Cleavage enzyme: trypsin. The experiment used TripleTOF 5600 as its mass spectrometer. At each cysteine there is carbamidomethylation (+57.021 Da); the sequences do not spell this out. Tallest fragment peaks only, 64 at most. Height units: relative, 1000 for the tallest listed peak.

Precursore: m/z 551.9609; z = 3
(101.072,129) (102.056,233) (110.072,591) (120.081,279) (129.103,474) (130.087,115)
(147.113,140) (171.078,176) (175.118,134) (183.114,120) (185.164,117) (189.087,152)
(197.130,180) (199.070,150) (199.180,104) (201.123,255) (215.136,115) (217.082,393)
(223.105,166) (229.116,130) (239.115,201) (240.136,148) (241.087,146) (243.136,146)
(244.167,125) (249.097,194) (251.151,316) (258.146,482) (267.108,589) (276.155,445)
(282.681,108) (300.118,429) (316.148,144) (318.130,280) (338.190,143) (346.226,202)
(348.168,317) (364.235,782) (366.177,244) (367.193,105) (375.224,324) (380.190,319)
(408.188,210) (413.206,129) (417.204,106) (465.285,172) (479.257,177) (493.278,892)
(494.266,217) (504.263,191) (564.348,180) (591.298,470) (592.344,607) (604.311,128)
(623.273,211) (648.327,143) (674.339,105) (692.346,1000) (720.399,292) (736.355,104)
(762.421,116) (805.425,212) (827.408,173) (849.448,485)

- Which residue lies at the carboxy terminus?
  It is lysine (K).

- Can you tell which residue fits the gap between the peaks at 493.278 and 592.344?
  The residue mass of valine (V) is 99.068, which matches the gap of 99.066.

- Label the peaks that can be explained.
  y6 at 692.346 | b4 at 493.278 | b3 at 364.235 | b5 at 592.344 | Imm-H at 110.072 | internal HE at 267.108 | b7 at 849.448 | y2-H2O at 258.146 | y1-H2O at 129.103 | y5 at 591.298 | y2 at 276.155 | internal TSE-H2O at 300.118 | internal SE at 217.082 | y3 at 375.224 | internal LHE at 380.190 | internal HEV-H2O at 348.168 | internal LH at 251.151 | b6 at 720.399 | internal TSE at 318.130 | internal EV-CO at 201.123 | internal HEV at 366.177 | Imm-E at 102.056 | y7 at 805.425 | b3-H2O at 346.226 | internal HE-CO at 239.115 | internal HE-H2O at 249.097 | y4 at 504.263 | a5 at 564.348 | internal LHEV at 479.257 | internal TS-H2O at 171.078 | a4 at 465.285 | internal TS at 189.087 | internal SE-H2O at 199.070 | internal EL at 243.136 | internal SEV at 316.148 | y1 at 147.113 | internal EV at 229.116 | Imm-Q at 101.072 | y1-NH3 at 130.087 | y6-H2O at 674.339 | a2 at 199.180

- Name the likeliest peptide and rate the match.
  LLHEVQELTSEVEK (confidence 0.99)

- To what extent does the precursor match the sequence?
  Theory gives m/z 551.9613; the error is then -0.8 ppm.

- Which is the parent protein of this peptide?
  Dynactin subunit 2 (DCTN2, A0A5F9CQD4), residues 111 to 124.